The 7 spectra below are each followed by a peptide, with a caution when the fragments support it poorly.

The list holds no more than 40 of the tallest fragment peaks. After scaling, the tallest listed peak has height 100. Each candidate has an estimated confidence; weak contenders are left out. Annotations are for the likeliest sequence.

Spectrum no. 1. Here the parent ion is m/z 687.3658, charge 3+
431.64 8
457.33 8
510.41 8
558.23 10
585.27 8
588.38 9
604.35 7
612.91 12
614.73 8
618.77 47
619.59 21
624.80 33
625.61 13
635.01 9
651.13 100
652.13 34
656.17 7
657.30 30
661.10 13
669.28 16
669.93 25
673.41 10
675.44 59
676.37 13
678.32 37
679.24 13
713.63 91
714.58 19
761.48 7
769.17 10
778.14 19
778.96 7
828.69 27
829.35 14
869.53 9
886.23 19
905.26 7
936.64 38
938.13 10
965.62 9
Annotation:
457.33  y4
558.23  y5
657.30  y6
713.63  y13^2
778.14  y14^2
828.69  y15^2
886.23  y16^2
936.64  y17^2
624.80  y17^3
Hits:
  TSTDTQ(+0.98)PARPVFTVTPGKR | high

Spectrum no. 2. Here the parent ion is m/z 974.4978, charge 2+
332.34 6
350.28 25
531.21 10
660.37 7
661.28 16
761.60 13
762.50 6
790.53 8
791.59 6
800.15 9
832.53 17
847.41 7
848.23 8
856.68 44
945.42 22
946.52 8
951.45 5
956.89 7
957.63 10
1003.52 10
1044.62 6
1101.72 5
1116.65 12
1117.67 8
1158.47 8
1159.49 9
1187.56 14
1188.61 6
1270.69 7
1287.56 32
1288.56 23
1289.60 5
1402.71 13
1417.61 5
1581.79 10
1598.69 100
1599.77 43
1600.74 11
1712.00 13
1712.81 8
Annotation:
531.21  y4
660.37  y5
761.60  y6
832.53  y7
945.42  y8
1044.62  y9
1101.72  y10
1158.47  y11
1287.56  y12
1402.71  y13
1598.69  y15
800.15  y15^2
1712.00  y16
856.68  y16^2
350.28  b3
661.28  b6
790.53  b7
847.41  b8
1003.52  b10
1116.65  b11
1187.56  b12
1417.61  b14
1581.79  y15-NH3
332.34  b3-H2O
1159.49  a12
946.52  y8+i
1117.67  b11+i
1188.61  b12+i
1599.77  y15+i
1712.81  y16+i
Hits:
  VHLPVDQ(+0.98)GGVLATENQNR | very high

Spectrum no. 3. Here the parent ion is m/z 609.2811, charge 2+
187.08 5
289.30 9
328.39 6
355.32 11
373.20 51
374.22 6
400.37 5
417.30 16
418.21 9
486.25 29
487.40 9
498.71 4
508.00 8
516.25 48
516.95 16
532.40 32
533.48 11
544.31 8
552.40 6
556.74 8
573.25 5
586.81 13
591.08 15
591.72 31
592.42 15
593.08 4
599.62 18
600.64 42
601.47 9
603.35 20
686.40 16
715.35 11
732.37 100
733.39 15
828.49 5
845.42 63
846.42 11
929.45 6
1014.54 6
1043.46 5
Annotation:
289.30  y2
417.30  y3
532.40  y4
603.35  y5
732.37  y6
845.42  y7
516.25  y8^2
187.08  b2
373.20  b3
486.25  b4
686.40  b6
929.45  b8
1043.46  b9
400.37  y3-NH3
715.35  y6-NH3
828.49  y7-NH3
1014.54  y8-NH3
355.32  b3-H2O
600.64  parent-H2O^2
374.22  b3+i
487.40  b4+i
533.48  y4+i
733.39  y6+i
846.42  y7+i
Hits:
  DAWIQ(+0.98)ADQNR | very high

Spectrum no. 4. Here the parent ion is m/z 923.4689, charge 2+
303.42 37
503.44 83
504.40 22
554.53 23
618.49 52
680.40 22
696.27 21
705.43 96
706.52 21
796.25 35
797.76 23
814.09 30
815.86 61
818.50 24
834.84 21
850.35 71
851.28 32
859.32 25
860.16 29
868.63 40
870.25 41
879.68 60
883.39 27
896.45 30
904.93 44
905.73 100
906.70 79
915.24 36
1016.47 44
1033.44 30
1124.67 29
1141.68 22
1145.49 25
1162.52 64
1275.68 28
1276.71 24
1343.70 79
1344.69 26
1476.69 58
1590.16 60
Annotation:
303.42  y2
503.44  y4
618.49  y5
705.43  y6
818.50  y7
905.73  y8
1033.44  y9
1162.52  y10
1275.68  y11
1476.69  y13
1590.16  y14
1141.68  b10
1343.70  b12
554.53  b5-NH3
1124.67  b10-NH3
504.40  y4+i
706.52  y6+i
1276.71  y11+i
1344.69  b12+i
Hits:
  KQISNLQ(+0.98)QSISDAEQR | high

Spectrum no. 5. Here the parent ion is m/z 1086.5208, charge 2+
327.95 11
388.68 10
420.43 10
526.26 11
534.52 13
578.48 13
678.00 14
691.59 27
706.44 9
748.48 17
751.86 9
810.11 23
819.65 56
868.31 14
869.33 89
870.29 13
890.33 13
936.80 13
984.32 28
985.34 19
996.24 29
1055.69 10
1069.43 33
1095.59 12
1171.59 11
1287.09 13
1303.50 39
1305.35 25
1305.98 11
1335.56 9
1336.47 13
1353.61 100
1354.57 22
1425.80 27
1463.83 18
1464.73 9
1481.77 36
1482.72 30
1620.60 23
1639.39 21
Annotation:
420.43  y4
534.52  y5
869.33  y8
984.32  y9
1353.61  y13
1481.77  y15
810.11  y16^2
691.59  b6
748.48  b7
819.65  b8
1303.50  b13
1335.56  y13-H2O
1171.59  b12-NH3
526.26  a5
870.29  y8+i
985.34  y9+i
1354.57  y13+i
1482.72  y15+i
Hits:
  VIIDLHGAPGSQN(+0.98)GYDNSGQ(+0.98)K | moderate
  VIIDLHGAPGSQN(+0.98)GYDN(+0.98)SGQK | very low
Same sequence; the site is what is uncertain.

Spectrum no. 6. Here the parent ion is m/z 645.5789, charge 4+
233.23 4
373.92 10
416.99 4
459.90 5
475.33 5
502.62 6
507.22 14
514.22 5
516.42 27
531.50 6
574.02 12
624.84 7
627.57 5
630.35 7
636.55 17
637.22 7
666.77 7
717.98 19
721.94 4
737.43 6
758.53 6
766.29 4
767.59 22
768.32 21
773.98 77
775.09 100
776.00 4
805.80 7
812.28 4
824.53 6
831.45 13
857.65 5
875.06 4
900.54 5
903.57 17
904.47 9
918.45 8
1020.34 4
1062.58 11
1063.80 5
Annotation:
812.28  y7
624.84  y11^2
717.98  y13^2
775.09  y14^2
875.06  y16^2
903.57  y17^2
773.98  y21^3
514.22  b4
918.45  b8
459.90  b8^2
516.42  b9^2
900.54  b8-H2O
507.22  b9-H2O^2
233.23  a2
831.45  b7 or y15^2
Hits:
  FIRPPYGSINDATATYIQ(+0.98)QTHGK | low
  FIRPPYGSINDATATYIQQ(+0.98)THGK | low
Same sequence; the site is what is uncertain.

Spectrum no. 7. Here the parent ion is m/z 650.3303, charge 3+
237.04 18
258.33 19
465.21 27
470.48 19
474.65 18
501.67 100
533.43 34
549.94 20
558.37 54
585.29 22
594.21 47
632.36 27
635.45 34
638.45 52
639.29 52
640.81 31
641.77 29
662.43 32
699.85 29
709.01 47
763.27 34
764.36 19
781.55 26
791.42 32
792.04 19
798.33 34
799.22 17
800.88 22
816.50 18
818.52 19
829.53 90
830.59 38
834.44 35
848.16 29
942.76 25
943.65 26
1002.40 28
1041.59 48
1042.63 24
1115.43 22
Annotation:
533.43  y4
662.43  y5
763.27  y6
834.44  y7
474.65  y8^2
800.88  y15^2
237.04  b2
1002.40  b10
501.67  b10^2
558.37  b11^2
594.21  b12^2
709.01  b14^2
816.50  y7-H2O
848.16  y16-H2O^2
829.53  b8-NH3
635.45  b13-H2O^2
699.85  b14-H2O^2
818.52  a8
764.36  y6+i
Hits:
  VHLPVDQGGVLATENQ(+0.98)N(+0.98)R | low
  VHLPVDQGGVLATEN(+0.98)Q(+0.98)NR | very low
  VHLPVDQGGVLATEN(+0.98)QN(+0.98)R | very low
Same sequence; the site is what is uncertain.

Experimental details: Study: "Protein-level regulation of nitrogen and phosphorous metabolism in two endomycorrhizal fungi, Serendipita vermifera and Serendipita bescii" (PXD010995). Source species: Serendipita vermifera MAFF 305830. The study characterises how two endomycorrhizal Serendipitaceae fungi, Serendipita vermifera and Serendipita bescii, respond at the protein level to nitrogen or phosphorus starvation in vitro. Each fungus was grown in control, nitrogen-starved and phosphorus-starved conditions in biological triplicate, and the culture supernatant proteome was profiled, mostly with duplicate injections. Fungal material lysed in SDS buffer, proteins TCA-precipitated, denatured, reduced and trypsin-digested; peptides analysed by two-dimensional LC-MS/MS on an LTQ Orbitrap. Protein digestion was performed with trypsin. The fragment scans are low resolution (about ±0.5 m/z).